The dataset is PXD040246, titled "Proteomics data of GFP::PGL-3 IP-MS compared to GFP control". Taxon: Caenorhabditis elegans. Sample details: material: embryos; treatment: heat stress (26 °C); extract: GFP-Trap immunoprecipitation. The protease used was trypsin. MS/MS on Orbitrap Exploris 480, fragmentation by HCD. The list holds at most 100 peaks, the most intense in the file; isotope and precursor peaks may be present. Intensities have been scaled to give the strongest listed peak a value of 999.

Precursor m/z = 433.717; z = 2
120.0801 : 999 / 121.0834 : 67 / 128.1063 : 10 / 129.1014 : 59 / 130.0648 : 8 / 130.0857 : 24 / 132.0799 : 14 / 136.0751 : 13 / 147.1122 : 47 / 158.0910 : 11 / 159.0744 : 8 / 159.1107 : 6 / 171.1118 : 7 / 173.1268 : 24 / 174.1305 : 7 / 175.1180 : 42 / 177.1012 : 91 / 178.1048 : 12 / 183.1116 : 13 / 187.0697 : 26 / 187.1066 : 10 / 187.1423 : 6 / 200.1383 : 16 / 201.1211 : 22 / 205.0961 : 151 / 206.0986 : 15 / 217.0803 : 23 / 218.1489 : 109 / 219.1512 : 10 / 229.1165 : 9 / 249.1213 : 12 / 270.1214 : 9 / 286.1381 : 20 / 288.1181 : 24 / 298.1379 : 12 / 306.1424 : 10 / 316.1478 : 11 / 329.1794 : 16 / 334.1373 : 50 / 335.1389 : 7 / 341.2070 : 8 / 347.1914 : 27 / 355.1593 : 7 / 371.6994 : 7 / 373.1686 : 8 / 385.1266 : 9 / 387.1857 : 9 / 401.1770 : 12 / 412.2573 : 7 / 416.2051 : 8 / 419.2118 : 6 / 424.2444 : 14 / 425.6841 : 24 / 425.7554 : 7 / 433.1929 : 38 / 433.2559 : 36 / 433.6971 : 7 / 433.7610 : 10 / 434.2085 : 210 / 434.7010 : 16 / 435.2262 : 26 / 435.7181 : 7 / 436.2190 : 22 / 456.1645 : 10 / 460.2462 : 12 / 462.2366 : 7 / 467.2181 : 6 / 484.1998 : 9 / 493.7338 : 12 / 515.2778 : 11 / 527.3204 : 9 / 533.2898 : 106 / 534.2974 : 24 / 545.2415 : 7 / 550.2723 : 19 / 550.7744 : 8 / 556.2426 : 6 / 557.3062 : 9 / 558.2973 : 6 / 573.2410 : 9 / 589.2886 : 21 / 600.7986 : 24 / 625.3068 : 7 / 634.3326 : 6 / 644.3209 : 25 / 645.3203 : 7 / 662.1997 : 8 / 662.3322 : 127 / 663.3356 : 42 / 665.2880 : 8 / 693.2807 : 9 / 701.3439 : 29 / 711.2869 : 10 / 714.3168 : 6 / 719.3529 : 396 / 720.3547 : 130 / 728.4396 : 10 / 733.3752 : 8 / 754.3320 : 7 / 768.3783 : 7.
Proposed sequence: FGEVSEAK
Confidence: very high, 99%
Alternatives: none close
Modified residues: none; Chemical formula: C38H59N9O14; Bond coverage: 6 of 7; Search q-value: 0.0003; Observed mass: 865.419 Da
Labelled peaks:
147.1122,y1
218.1489,y2
347.1914,y3
533.2898,y5
662.3322,y6
719.3529,y7
205.0961,b2
334.1373,b3
129.1014,y1-H2O
130.0857,y1-NH3
200.1383,y2-H2O
201.1211,y2-NH3
329.1794,y3-H2O
515.2778,y5-H2O
644.3209,y6-H2O
701.3439,y7-H2O
177.1012,a2
306.1424,a3
159.0744,GE-CO internal
159.1107,VS-CO internal
187.0697,GE internal
187.1066,VS internal
217.0803,SE internal
229.1165,EV internal
286.1381,GEV internal
288.1181,SEA internal
298.1379,EVS-H2O internal
316.1478,EVS internal
373.1686,GEVS internal
387.1857,VSEA internal
120.0801,imm. F
121.0834,imm. F isotope
178.1048,a2 isotope
206.0986,b2 isotope
219.1512,y2 isotope
335.1389,b3 isotope
534.2974,y5 isotope
645.3203,y6-H2O isotope
663.3356,y6 isotope
720.3547,y7 isotope